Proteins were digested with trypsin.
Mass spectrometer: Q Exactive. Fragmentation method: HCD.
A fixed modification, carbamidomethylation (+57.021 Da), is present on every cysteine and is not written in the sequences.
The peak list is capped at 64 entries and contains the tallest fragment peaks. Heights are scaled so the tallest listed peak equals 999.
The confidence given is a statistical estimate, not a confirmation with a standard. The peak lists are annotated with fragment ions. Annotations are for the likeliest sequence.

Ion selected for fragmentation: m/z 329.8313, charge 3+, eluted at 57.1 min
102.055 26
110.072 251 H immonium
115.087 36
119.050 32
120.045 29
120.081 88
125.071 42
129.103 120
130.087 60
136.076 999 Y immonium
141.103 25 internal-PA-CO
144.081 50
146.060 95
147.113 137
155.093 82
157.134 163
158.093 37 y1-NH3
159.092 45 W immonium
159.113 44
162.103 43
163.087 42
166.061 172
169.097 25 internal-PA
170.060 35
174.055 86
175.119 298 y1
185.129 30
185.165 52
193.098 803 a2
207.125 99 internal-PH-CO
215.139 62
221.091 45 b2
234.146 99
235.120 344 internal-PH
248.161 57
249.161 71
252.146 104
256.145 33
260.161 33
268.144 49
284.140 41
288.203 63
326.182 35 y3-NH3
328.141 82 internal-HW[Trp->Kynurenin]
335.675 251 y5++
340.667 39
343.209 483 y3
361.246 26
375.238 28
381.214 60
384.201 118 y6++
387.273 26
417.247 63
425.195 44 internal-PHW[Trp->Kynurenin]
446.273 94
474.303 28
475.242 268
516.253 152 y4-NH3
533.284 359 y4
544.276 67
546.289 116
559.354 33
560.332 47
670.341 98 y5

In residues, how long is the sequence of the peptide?
8 amino acid residues.

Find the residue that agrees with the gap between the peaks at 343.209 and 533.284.
The gap is 190.075, which matches tryptophan (W) with oxidation to kynurenine, residue mass 190.074.

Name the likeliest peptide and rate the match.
{"GYPHW[Trp->Kynurenin]PAR": "good"}

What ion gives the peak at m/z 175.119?
For m/z 175.119, the assignment is y1: the last residue (R), charge 1+.

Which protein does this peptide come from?
Hepatoma-derived growth factor-related protein 2 (hdgfl2, Q5XXA7, Danio rerio), residues 17 to 24; it is shared, with other genes numbering 25.